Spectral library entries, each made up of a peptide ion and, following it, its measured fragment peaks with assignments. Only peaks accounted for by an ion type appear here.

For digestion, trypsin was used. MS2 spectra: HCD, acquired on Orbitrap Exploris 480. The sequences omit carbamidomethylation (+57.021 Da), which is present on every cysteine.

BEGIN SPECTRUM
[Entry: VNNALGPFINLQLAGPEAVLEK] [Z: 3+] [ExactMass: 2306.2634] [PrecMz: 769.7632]
质荷比	相对强度	归属
120.08	107	F immonium
129.10	89	y1-H2O
147.11	124	y1
155.08	100	internal GP
200.14	130	internal IN-CO
214.12	280	b2
217.13	86	internal PF-CO
227.10	77	internal PE
228.13	173	internal IN
229.09	118	internal NN
242.15	185	internal LQ
245.13	80	internal PF
276.16	93	y2
298.14	106	internal PEA
300.13	216	internal NNA
302.15	159	internal GPF
328.16	265	b3
355.16	110	internal AGPE
356.19	123	internal NLQ
389.24	291	y3
393.22	155	y7^2
397.21	79	internal PEAV
399.20	335	b4
413.21	145	internal NNAL
415.23	97	internal LGPF
469.28	70	internal INLQ
472.26	107	internal PFIN
488.31	152	y4
495.26	113	b5-NH3
512.29	221	b5
552.28	89	b6-NH3
559.34	173	y5
568.82	70	y11-H2O^2
569.31	100	b6
585.34	78	internal PFINL
713.40	87	internal PFINLQ
785.44	371	y7
796.40	130	b8-NH3
813.42	130	b8
842.46	1000	y8
909.48	87	b9-NH3
913.50	910	y9
926.51	74	b9
1023.52	96	b10-NH3
1026.58	481	y10
1040.55	142	b10
1137.62	181	y11-NH3
1154.64	203	y11
1381.77	88	y13
END SPECTRUM
Match confidence: 0.99

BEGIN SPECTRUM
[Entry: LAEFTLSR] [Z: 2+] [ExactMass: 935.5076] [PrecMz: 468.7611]
质荷比	相对强度	归属
120.08	586	F immonium
157.13	659	a2
158.09	37	y1-NH3
173.09	53	internal AE-CO
175.12	275	y1
185.13	532	b2
187.14	31	internal TL-CO
201.09	88	internal AE
201.12	107	internal LS
215.14	37	internal TL
231.11	65	internal FT-H2O
238.65	32	y4^2
245.12	74	y2-NH3
249.12	77	internal FT
262.15	177	y2
314.17	81	b3
358.21	44	y3-NH3
375.24	152	y3
476.28	428	y4
605.34	34	y5-H2O
623.35	698	y5
675.37	229	b6
734.38	151	y6-H2O
752.39	1000	y6
805.42	50	y7-H2O
823.43	717	y7
END SPECTRUM
Match confidence: 0.99

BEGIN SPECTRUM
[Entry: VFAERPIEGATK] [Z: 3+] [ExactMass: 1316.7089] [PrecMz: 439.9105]
质荷比	相对强度	归属
120.08	1000	F immonium
129.10	496	y1-H2O
130.09	300	y1-NH3
147.11	398	y1
191.12	51	internal FA-CO
219.11	50	internal FA
219.15	464	a2
230.15	70	y2-H2O
247.14	81	b2
248.16	267	y2
357.19	64	internal AER
376.22	94	y4
436.25	53	y8^2
500.77	84	y9^2
504.26	56	internal FAER
527.29	100	y10-H2O^2
536.29	874	y10^2
600.82	68	y11-H2O^2
609.83	586	y11^2
715.40	117	y7
796.43	119	b7-NH3
925.47	101	b8-NH3
END SPECTRUM
Match confidence: 0.99